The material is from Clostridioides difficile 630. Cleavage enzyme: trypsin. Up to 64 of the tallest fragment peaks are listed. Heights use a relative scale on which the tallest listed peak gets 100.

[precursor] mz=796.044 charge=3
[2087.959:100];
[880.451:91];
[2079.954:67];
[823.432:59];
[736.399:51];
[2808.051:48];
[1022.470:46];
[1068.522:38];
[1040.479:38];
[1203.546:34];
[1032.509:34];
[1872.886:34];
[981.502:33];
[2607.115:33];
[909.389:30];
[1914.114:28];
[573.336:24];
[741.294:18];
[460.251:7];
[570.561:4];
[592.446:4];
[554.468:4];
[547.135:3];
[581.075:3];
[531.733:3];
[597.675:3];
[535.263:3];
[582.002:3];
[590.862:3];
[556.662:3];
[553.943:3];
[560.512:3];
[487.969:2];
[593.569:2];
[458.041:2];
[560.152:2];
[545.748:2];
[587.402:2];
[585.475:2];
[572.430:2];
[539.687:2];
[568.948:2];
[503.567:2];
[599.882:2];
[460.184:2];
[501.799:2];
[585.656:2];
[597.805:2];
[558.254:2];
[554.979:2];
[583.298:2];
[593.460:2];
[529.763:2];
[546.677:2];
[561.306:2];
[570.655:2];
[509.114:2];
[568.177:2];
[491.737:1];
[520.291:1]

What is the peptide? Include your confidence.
{"GGYYYHSVLYDSTGSYIIDGR": 0.99}

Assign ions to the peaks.
ion	m/z
y4	460.251
y5 +I	573.336
y6 +Y	736.399
y7 +S	823.432
y8 +G	880.451
y9 +T	981.502
y10 +S	1068.522
b6	741.294
b9 +SVL	1040.479
b10 +Y	1203.546
b8-H2O	909.389
b9-H2O	1022.470